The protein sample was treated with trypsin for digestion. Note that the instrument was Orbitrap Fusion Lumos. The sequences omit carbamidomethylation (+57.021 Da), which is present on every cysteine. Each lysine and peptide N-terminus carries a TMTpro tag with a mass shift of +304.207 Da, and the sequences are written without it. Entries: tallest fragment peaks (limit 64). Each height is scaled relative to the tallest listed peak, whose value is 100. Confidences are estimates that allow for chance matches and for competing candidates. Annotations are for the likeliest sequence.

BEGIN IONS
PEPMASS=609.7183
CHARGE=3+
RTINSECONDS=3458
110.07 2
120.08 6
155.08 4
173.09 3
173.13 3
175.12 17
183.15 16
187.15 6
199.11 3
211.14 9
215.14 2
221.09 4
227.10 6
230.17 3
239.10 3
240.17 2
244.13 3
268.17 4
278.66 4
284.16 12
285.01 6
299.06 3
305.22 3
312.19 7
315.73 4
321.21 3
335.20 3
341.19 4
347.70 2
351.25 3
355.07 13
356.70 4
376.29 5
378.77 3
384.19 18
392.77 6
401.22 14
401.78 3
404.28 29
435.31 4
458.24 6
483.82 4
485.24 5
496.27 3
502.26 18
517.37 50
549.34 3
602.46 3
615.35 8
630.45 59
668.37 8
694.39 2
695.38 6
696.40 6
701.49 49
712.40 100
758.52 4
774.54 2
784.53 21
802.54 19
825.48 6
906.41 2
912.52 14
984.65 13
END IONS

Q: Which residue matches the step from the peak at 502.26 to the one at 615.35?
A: Delta = 113.09; match: leucine or isoleucine (L/I) (residue mass 113.08).

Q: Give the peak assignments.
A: y1 175.12 | y3 401.22 | y4 502.26 | y5 615.35 | y6 712.40 | y6(2+) 356.70 | y7 825.48 | y8 912.52 | b1 404.28 | b2 517.37 | b3 630.45 | b4 701.49 | b5 802.54 | y3-NH3 384.19 | y4-NH3 485.24 | y6-H2O 694.39 | y6-NH3 695.38 | y6-H2O(2+) 347.70 | b5-H2O 784.53 | b7-H2O 984.65 | a1 376.29 | a3 602.46 | int(AT-H2O) 155.08 | int(AT) 173.09 | int(IP-CO) 183.15 | int(TL-CO) 187.15 | int(TP) 199.11 | int(IP) 211.14 | int(TL) 215.14 | int(PE) 227.10 | int(PIT) 312.19 | whole tag 305.22

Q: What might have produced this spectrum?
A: VLLATLSIPITPER
Confidence: 0.99
Other candidates: nothing close

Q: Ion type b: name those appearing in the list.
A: b1, b2, b3, b4 and b5.

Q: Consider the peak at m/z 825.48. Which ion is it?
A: The ion at m/z 825.48 is y7, corresponding to the last 7 residues (IPITPER), charge 1+.

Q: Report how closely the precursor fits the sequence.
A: The theoretical m/z is 609.7140, which gives an error of +7.0 ppm.